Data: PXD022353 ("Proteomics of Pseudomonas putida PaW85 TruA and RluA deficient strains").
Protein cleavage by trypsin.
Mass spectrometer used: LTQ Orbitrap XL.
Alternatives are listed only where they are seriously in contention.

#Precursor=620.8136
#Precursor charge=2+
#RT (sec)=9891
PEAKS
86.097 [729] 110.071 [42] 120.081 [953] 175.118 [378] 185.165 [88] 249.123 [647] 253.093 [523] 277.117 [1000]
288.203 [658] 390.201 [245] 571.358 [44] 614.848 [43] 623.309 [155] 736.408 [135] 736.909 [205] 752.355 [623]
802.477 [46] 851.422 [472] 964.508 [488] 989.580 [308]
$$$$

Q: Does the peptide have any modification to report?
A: Modifications to report: none.

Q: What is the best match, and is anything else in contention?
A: FELVETFAER
Chance of being right: 0.99
Runners-up: none

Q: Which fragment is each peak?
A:
- imm(L/I), 86.10
- imm(F), 120.08
- y1, 175.12
- a2, 249.12
- b2, 277.12
- b3, 390.20
- y5, 623.31
- y6, 752.36
- y7, 851.42
- y8, 964.51

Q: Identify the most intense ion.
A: m/z 277.117 corresponds to b2, i.e. the first 2 residues (FE), charge 1+.